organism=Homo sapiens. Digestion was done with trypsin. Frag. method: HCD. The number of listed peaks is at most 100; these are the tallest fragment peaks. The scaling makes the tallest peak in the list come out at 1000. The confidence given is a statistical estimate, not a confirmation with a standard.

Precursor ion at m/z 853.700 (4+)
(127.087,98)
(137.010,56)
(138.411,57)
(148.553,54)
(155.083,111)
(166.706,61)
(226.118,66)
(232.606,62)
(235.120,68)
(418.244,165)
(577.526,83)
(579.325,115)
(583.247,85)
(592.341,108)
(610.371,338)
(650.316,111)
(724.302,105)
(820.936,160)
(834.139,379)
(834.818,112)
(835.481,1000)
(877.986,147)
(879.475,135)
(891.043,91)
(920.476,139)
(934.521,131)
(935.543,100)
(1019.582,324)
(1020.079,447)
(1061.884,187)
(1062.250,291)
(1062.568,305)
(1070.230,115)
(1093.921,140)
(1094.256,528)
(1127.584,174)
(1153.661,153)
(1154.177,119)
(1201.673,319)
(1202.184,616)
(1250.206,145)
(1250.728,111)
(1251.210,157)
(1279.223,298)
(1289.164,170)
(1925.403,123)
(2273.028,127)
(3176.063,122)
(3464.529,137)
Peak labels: 610.371 is y6, 835.481 is y8 +PQ, 418.244 is y8^2, 579.325 is y11^2 +PPQ, 877.986 is y17^2, 934.521 is y18^2 +L, 1019.582 is y20^2 +GL, 1201.673 is y24^2, 1250.206 is y25^2 +P, 1093.921 is y33^3, 1127.584 is b23^2, 226.118 is internal GPA, 1020.079 is y20^2 13C, 1094.256 is y33^3 13C, 1202.184 is y24^2 13C
Candidate peptides:
- MPDGGYPHGPPGPLGLLGVRPGMPPQPQGPAPLR at M+1, probability 0.90
Modified residues: none
Molecular formula: C154H240N44O40S2
Monoisotopic mass: 3409.7540 Da
Intensity explained: 50%
Backbone bonds with an ion: 9 of 33
Order not shown by the fragments: P2-G9, P11-L14, G15-L16, G18-M23, P24-Q26, P27-Q28, G29-R34